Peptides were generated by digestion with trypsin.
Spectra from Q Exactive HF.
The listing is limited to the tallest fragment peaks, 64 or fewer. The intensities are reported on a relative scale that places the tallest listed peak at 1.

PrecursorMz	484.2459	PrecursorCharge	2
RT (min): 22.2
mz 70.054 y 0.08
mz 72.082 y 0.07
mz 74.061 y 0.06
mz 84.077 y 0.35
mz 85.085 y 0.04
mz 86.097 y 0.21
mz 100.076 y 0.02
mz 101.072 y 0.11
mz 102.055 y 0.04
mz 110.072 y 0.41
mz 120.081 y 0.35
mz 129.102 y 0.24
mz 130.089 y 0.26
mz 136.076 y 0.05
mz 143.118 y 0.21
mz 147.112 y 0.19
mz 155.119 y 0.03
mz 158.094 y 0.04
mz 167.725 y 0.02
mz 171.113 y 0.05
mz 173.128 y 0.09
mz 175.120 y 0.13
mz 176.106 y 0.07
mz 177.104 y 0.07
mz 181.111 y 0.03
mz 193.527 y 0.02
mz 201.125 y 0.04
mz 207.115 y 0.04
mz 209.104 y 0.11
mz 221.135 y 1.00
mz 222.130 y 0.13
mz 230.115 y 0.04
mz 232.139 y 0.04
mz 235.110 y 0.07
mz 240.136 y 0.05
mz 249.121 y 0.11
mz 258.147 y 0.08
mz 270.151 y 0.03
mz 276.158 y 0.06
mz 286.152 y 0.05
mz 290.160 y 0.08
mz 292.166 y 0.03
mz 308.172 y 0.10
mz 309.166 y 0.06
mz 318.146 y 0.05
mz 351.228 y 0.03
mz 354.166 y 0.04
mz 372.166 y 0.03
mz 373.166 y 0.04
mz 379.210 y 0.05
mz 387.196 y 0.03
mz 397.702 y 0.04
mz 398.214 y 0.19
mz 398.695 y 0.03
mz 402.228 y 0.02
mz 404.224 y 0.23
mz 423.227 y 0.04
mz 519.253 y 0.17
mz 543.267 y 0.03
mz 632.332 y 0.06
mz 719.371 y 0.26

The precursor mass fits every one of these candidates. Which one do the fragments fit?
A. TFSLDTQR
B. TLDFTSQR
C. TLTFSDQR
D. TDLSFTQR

(A)
Matched b and y ions: 6 for A, 1 for B, 1 for C and 2 for D.

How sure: very high
Annotated peaks: [(74.061, "a1"), (86.097, "imm(L/I)"), (101.072, "imm(Q)"), (120.081, "imm(F)"), (158.094, "y1-NH3"), (175.120, "y1"), (249.121, "b2"), (286.152, "y2-NH3"), (318.146, "b3-H2O"), (387.196, "y3-NH3"), (404.224, "y3"), (519.253, "y4"), (632.332, "y5"), (719.371, "y6")]